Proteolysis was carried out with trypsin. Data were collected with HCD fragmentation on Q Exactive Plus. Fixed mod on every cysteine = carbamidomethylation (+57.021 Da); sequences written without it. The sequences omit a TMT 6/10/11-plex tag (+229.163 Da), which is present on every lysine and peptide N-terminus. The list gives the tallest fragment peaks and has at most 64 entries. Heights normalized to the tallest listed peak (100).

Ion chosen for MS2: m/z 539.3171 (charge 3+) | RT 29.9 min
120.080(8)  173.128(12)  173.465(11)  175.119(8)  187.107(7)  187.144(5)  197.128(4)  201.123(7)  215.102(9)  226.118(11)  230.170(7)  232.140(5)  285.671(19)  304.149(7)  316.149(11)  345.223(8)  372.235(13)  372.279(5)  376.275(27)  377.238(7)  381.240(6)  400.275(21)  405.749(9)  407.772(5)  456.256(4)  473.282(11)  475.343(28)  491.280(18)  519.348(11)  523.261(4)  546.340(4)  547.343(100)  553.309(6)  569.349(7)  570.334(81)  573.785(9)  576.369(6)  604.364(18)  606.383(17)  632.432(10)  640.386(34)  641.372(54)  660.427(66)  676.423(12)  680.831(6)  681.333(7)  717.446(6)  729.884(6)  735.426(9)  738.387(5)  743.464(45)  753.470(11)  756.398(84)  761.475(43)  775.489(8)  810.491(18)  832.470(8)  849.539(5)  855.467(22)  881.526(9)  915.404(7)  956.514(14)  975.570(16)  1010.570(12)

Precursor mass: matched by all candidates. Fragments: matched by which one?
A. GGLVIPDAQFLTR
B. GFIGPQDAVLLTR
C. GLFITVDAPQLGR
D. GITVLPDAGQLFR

Option: C; peptide: GLFITVDAPQLGR.

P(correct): 0.99
Ions assigned:
175.119	y1
232.140	y2
345.223	y3
473.282	y4
570.334	y5
285.671	y5++
641.372	y6
756.398	y7
855.467	y8
956.514	y9
400.275	b2
547.343	b3
660.427	b4
761.475	b5
975.570	b7
456.256	y4-NH3
553.309	y5-NH3
738.387	y7-H2O
743.464	b5-H2O
372.279	a2
519.348	a3
632.432	a4
173.128	int. TV-CO
187.107	int. VD-CO
201.123	int. TV
215.102	int. VD
226.118	int. PQ
316.149	int. TVD
120.080	imm(F)
230.170	intact tag